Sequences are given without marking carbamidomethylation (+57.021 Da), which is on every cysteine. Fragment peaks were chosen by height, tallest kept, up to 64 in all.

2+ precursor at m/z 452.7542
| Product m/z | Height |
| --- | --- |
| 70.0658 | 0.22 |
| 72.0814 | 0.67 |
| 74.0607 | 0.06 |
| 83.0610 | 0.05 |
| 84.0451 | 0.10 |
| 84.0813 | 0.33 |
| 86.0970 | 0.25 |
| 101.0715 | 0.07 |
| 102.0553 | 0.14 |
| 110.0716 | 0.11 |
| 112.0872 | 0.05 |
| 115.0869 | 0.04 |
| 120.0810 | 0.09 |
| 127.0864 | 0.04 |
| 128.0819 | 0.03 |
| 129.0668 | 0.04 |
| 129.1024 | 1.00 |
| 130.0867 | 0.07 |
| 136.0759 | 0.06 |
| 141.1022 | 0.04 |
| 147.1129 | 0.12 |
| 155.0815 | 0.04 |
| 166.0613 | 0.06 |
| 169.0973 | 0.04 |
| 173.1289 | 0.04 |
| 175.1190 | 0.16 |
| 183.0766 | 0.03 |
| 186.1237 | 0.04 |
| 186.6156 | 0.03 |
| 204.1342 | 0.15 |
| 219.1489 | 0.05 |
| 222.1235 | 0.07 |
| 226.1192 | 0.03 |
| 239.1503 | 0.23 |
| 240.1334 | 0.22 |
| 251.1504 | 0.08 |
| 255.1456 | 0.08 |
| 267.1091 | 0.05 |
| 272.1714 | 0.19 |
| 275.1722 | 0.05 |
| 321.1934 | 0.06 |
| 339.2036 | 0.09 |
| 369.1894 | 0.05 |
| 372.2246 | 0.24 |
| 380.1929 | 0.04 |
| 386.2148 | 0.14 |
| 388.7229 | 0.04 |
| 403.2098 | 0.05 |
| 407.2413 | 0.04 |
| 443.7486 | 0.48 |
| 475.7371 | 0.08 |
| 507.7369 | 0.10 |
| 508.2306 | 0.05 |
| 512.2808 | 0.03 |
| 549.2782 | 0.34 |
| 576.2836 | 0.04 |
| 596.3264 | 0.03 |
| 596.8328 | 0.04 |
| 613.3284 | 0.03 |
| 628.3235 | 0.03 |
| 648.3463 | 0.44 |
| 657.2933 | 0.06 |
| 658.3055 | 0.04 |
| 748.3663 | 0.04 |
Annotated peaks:
imm(P) 70.07
imm(V) 72.08
imm(Q-NH3) 84.05
imm(K-NH3) 84.08
a1 101.07
imm(R-NH3) 112.09
imm(Y) 136.08
y1 175.12
b2-H2O 239.15
b2-NH3 240.13
y2-NH3 255.15
y2 272.17
b3-NH3 339.20
y3-NH3 369.19
y3 386.21
y6^2 388.72
parent-H2O^2 443.75
y4 549.28
y5 648.35
Rank 1: QKVYNPR
Certainty: confident
Chemical formula: C40H65N13O11; Cleavages seen: 6 of 6; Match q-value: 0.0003; From protein: ATP-dependent RNA helicase DHX15 (DHX15, O43143); Position in protein: 444-450
Looks chimeric with: VKIHEATGM(ox)PAGK, 3+, precursor 452.24. Ions: y1 147.11, y2 204.13, y3 275.17, y4 372.22, y6 576.28, y8 748.37

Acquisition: The sample under study is from Homo sapiens. Sample conditions: treatment: bait: biotinylated LINC00955 RNA probe. Digestion protease: trypsin. Fragmentation by HCD; spectra measured on Q Exactive HF.